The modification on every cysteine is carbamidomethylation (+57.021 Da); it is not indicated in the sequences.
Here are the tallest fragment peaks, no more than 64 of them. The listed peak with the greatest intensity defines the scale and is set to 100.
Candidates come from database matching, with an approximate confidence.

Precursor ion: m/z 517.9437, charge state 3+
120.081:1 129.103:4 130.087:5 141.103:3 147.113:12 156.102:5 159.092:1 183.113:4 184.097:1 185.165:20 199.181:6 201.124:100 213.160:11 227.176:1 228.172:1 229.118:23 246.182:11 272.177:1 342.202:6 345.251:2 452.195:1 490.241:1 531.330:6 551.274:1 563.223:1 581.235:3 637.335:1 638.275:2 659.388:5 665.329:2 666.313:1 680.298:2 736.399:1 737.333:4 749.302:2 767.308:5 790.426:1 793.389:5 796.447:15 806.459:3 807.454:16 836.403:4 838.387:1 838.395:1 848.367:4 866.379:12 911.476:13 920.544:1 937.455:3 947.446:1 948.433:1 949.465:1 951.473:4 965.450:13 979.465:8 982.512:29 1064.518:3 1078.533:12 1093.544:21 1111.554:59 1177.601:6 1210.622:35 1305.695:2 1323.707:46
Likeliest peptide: DILVEADHQWVVK
Confidence: 99%
Other contenders: none found
PTMs: none
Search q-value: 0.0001
Assignments:
147.113	y1
246.182	y2
345.251	y3
531.330	y4
659.388	y5
796.447	y6
911.476	y7
982.512	y8
1111.554	y9
1210.622	y10
1323.707	y11
229.118	b2
342.202	b3
129.103	y1-H2O
130.087	y1-NH3
228.172	y2-H2O
1093.544	y9-H2O
1305.695	y11-H2O
201.124	a2
185.165	int LV-CO
199.181	int IL-CO
213.160	int LV
227.176	int IL
551.274	int HQWV
159.092	imm. W

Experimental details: Species in the dataset: Spodoptera frugiperda and Trichoplusia ni. The peptides result from digestion with trypsin. Multiply charged fragments may be listed at their singly charged m/z, since the data were charge-deconvoluted.